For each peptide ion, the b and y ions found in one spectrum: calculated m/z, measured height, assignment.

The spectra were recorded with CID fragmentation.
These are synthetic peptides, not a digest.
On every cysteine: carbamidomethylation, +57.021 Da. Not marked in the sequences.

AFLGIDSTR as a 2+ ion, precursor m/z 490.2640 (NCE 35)
219.11(43) b2
276.17(3) y2
332.20(30) b3
363.20(9) y3
381.21(50) y7^2
389.22(15) b4
454.75(6) y8^2
478.23(49) y4
502.30(21) b5
591.31(20) y5
617.33(6) b6
648.33(100) y6
704.36(2) b7
761.42(80) y7
805.41(1) b8

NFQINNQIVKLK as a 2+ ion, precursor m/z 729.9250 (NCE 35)
260.20(16) y2
262.12(8) b2
388.29(2) y3
390.18(49) b3
478.80(2) y8^2
487.36(5) y4
503.26(34) b4
535.34(5) y9^2
599.37(39) y10^2
600.44(13) y5
617.30(11) b5
656.87(7) b11^2
672.90(68) y11^2
842.55(30) y7
859.41(8) b7
956.59(100) y8
972.49(3) b8
1069.67(56) y9
1071.56(2) b9
1197.73(22) y10
1199.65(19) b10
1312.74(18) b11

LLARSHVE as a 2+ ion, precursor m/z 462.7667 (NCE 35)
148.06(4) y1
227.18(6) b2
247.13(16) y2
298.21(1) b3
339.71(36) b6^2
349.68(7) y6^2
384.19(2) y3
389.24(100) b7^2
406.22(15) y7^2
454.31(46) b4
471.22(2) y4
541.35(2) b5
627.32(4) y5
678.40(53) b6
698.36(27) y6
777.47(4) b7
811.44(2) y7

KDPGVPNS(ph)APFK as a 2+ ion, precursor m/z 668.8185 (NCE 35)
244.13(31) b2
294.18(9) y2
297.67(2) b6^2
341.18(8) b3
354.69(2) b7^2
372.16(3) y6^2
391.23(30) y3
398.20(11) b4
438.19(2) b8^2
462.27(12) y4
470.22(3) y8^2
473.71(1) b9^2
497.27(100) b5
498.73(27) y9^2
522.23(14) b10^2
547.26(71) y10^2
594.32(6) b6
595.77(4) b11^2
604.77(25) y11^2
629.27(8) y5
708.37(4) b7
743.31(18) y6
840.37(78) y7
939.43(2) y8
946.40(8) b9
996.46(21) y9
1043.46(1) b10
1093.51(56) y10
1190.52(5) b11
1208.53(5) y11

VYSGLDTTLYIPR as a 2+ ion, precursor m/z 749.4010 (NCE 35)
263.14(9) b2
272.17(70) y2
350.17(6) b3
385.26(67) y3
407.19(1) b4
520.28(21) b5
548.32(79) y4
574.82(2) y10^2
618.34(35) y11^2
635.30(17) b6
661.40(100) y5
699.87(15) y12^2
736.35(9) b7
762.45(32) y6
837.40(13) b8
863.50(34) y7
950.48(33) b9
978.53(79) y8
1091.61(13) y9
1113.55(50) b10
1148.63(20) y10
1226.63(69) b11
1235.66(57) y11
1323.68(2) b12